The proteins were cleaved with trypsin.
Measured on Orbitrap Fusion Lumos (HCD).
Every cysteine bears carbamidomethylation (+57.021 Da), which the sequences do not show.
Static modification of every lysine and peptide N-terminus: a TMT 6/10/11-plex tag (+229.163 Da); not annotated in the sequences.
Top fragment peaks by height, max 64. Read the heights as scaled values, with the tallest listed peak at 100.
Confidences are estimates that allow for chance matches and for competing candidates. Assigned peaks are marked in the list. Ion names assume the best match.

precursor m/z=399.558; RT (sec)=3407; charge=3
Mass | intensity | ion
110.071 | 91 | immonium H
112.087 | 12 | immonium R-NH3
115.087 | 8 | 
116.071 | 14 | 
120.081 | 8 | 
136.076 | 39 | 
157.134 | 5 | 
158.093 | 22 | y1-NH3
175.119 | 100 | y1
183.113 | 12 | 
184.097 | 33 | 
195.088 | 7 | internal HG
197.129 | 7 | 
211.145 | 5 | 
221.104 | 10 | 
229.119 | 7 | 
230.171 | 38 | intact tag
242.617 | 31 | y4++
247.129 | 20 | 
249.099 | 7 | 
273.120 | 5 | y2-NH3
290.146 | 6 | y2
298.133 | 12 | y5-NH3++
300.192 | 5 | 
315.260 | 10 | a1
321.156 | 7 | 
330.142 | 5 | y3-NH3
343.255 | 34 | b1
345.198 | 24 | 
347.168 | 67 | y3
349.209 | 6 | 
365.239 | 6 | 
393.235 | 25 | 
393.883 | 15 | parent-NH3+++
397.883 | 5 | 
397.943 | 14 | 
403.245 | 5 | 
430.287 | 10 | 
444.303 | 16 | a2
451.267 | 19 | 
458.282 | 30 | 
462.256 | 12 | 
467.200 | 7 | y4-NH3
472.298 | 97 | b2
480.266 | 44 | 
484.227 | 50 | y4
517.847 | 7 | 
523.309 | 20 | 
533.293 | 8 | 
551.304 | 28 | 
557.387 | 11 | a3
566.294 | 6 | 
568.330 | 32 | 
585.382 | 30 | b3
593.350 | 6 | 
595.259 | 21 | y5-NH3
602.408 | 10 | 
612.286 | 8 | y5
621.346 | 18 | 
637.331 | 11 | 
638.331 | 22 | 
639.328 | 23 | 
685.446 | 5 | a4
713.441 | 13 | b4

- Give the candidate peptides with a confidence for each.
  LELQHGDR, confident

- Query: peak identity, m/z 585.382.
  Ion b3 is the peak at m/z 585.382: the first 3 residues (LEL), charge 1+.

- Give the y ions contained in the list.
  y1, y2, y3, y4 and y5.